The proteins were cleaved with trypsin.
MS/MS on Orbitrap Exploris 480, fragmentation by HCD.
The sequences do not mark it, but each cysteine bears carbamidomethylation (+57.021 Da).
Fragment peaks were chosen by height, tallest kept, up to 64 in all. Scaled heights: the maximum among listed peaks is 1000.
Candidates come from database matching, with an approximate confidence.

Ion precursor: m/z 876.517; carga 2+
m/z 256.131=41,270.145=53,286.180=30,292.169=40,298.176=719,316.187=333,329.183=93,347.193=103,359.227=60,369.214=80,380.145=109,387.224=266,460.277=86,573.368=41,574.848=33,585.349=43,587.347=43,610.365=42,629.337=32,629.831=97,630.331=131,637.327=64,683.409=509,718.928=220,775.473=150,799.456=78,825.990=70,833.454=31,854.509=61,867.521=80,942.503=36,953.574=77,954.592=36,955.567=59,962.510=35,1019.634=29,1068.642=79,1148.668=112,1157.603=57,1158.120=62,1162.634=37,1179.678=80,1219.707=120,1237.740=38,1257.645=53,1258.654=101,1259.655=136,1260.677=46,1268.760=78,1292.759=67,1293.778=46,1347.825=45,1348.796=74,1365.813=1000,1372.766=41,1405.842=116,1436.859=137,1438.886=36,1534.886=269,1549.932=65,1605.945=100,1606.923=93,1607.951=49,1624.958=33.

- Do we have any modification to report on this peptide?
  Modifications to report: none.

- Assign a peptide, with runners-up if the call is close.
  TTLAPSILRPEILEAK
Estimated confidence: confident, 99%

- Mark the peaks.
  347.193 → y3 +EAK
460.277 → y4 +L
799.456 → y7 +PEI
955.567 → y8 +R
1068.642 → y9 +L
1268.760 → y11 +SI
1365.813 → y12 +P
683.409 → y12++
1436.859 → y13 +A
718.928 → y13++
1549.932 → y14 +L
775.473 → y14++
825.990 → y15++ +T
316.187 → b3 +TTL
387.224 → b4 +A
953.574 → b9
1179.678 → b11 +PE
1292.759 → b12 +I
1405.842 → b13 +L
1534.886 → b14 +E
329.183 → y3-H2O
1348.796 → y12-NH3
298.176 → b3-H2O
369.214 → b4-H2O
359.227 → a4
867.521 → p-H2O++
256.131 → APS internal